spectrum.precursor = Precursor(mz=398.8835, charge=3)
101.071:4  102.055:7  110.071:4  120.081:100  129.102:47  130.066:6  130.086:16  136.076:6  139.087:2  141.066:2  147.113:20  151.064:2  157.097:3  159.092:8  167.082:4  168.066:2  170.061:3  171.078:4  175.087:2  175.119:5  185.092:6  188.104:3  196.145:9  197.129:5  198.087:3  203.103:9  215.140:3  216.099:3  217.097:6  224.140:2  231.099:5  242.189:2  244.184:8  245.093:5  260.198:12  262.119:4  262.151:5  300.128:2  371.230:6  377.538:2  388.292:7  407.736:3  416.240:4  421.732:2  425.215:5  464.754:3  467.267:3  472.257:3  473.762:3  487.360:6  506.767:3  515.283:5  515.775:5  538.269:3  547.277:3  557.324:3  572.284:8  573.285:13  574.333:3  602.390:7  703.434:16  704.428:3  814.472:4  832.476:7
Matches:
#1 FNTETDVKIK - 99%
Molecular formula: C53H87N13O18
Monoisotopic mass: 1193.6292 Da
Error: -0.4 ppm
Intensity explained: 65%
Protein: Mitochondrial inner membrane m-AAA protease component YTA12 (YTA12, P40341)
Residues: 337-346
Organism: Saccharomyces cerevisiae
Neutral mass: 1193.629 Da
Order not shown by the fragments: F1-N2
Peak labels:
101.071:4 [?]  102.055:7 [imm. E]  110.071:4 [?]  120.081:100 [imm. F]  129.102:47 [y1-H2O+]  130.066:6 [?]  130.086:16 [y1-NH3+]  136.076:6 [?]  139.087:2 [?]  141.066:2 [?]  147.113:20 [y1+]  151.064:2 [?]  157.097:3 [?]  159.092:8 [?]  167.082:4 [?]  168.066:2 [?]  170.061:3 [?]  171.078:4 [?]  175.087:2 [?]  175.119:5 [?]  185.092:6 [?]  188.104:3 [internal NT-CO]  196.145:9 [?]  197.129:5 [?]  198.087:3 [internal NT-H2O]  203.103:9 [internal TE-CO]  215.140:3 [?]  216.099:3 [internal NT]  217.097:6 [?]  224.140:2 [?]  231.099:5 [internal TE]  242.189:2 [y2-H2O+]  244.184:8 [y4++]  245.093:5 [b2-NH3+]  260.198:12 [y2+]  262.119:4 [b2+]  262.151:5 [?]  300.128:2 [?]  371.230:6 [?]  377.538:2 [?]  388.292:7 [y3+]  407.736:3 [y7-H2O++]  416.240:4 [?]  421.732:2 [?]  425.215:5 [?]  464.754:3 [?]  467.267:3 [y8++]  472.257:3 [?]  473.762:3 [?]  487.360:6 [y4+]  506.767:3 [?]  515.283:5 [y9-H2O++]  515.775:5 [y9-NH3++]  538.269:3 [?]  547.277:3 [?]  557.324:3 [?]  572.284:8 [?]  573.285:13 [?]  574.333:3 [?]  602.390:7 [y5+]  703.434:16 [y6+]  704.428:3 [?]  814.472:4 [y7-H2O+]  832.476:7 [y7+]

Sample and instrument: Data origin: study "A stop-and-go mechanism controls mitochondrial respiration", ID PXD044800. The sample is from Saccharomyces cerevisiae. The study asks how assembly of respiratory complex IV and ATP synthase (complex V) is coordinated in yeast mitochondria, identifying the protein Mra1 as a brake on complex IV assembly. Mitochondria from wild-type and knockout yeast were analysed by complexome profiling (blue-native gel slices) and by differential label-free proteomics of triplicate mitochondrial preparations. Experimental condition: material: mitochondria. Proteolytic enzyme: trypsin. Acquisition was done on Orbitrap Exploris 480.